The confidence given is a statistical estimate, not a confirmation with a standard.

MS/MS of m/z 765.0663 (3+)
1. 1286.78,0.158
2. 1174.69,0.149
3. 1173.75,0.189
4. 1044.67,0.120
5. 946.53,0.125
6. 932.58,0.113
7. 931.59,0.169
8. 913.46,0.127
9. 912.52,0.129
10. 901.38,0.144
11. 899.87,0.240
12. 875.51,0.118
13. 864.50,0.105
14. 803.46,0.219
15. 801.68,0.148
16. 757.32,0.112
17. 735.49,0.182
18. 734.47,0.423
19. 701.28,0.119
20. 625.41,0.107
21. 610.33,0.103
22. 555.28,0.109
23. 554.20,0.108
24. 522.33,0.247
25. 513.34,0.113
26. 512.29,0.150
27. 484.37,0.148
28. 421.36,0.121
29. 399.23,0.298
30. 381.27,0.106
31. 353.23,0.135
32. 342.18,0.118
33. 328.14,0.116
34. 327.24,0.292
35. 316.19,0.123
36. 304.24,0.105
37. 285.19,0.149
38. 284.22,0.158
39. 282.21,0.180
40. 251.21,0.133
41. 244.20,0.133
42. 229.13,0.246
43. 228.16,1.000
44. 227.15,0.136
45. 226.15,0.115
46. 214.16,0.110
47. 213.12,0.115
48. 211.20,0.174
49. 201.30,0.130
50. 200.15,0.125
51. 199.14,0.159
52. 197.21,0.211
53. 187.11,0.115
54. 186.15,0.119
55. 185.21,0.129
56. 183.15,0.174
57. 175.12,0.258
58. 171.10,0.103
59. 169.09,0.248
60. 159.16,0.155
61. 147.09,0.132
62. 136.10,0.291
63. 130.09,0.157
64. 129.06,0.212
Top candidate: LNVAPVSDIIEIKS(+79.97)PDTFVR, probability 99%
Modifications: phosphorylation on S14 | Formula: C100H166N25O34P | Calculated mass: 2292.1767 Da | Source protein: Electron transfer flavoprotein subunit alpha, mitochondrial (Etfa, Q99LC5) | Organism: Mus musculus
Fragment assignments:
175.12 y1 +R
421.36 y3 +FV
522.33 y4 +T
734.47 y6 +PD
901.38 y7 +S(+79.97)
228.16 b2 +LN
327.24 b3 +V
512.29 b10²⁺
803.46 y7-H3PO4
931.59 y8-H3PO4
1044.67 y9-H3PO4
1286.78 y11-H3PO4
801.68 y14-H3PO4²⁺
381.27 b4-NH3
211.20 y3²⁺ or b2-NH3
735.49 y6+i
932.58 y8-H3PO4+i

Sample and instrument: Organism: Mus musculus. Mass spectrometer: Orbitrap Fusion Lumos. Fragment m/z values are accurate only to about 0.5.